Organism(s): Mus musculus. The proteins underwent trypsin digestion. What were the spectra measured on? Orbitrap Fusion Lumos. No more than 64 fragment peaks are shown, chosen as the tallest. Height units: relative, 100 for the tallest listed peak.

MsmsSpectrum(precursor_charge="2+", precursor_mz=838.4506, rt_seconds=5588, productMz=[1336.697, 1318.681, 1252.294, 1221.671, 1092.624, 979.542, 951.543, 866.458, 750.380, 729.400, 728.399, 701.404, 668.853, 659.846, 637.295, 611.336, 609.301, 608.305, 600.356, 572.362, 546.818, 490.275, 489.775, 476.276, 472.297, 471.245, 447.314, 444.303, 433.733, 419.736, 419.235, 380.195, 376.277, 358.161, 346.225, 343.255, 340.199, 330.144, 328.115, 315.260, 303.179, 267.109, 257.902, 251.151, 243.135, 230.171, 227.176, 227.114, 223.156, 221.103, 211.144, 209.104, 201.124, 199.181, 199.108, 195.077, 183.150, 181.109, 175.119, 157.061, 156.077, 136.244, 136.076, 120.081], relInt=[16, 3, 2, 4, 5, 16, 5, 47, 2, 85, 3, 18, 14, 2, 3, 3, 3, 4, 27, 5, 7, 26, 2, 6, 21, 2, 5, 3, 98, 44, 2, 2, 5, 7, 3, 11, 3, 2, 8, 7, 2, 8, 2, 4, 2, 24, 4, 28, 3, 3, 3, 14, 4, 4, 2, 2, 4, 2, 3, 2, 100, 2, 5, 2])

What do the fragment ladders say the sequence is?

Precursor at m/z 838.4506 and 2+, hence neutral mass 1674.887 Da.

y series | from C-terminus | start H2O + H+ (19.018):
y1 156.077: +137.059 = H
y2 227.114: +71.037 = A
y3 340.199: +113.085 = L/I
The gap from the last y ion to the whole peptide (MH+) is 1335.69, which corresponds to an unread stretch

With a proton (1.007) as the starting point, the b ladder from the N-terminus reads:
b1 343.255: +342.248 = L/I with the terminal +229.16
b2 472.297: +129.042 = E
b3 600.356: +128.059 = Q
b4 729.400: +129.044 = E
b5 866.458: +137.058 = H
b6 979.542: +113.084 = L/I
b7 1092.624: +113.082 = L/I
b8 1221.671: +129.047 = E
b9 1336.697: +115.026 = D
Spacing between the final b ion and MH+ minus water: 321.19 = an unread stretch

The spectrum matches (+229.16)-LEQEHLLEDIAH, whose calculated mass is 1674.878 Da. Caveat: nothing in these steps tells L from I.

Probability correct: 0.99
Peak assignments:
156.077 y1
227.114 y2
340.199 y3
343.255 b1
472.297 b2
600.356 b3
729.400 b4
866.458 b5
979.542 b6
490.275 b6 2+
1092.624 b7
546.818 b7 2+
1221.671 b8
611.336 b8 2+
1336.697 b9
668.853 b9 2+
209.104 y2-H2O
1318.681 b9-H2O
659.846 b9-H2O 2+
315.260 a1
444.303 a2
572.362 a3
701.404 a4
951.543 a6
199.181 int. LL-CO
223.156 int. HL-CO
227.176 int. LL
243.135 int. LE
251.151 int. HL
267.109 int. EH
358.161 int. LED
380.195 int. EHL
471.245 int. LLED
230.171 whole tag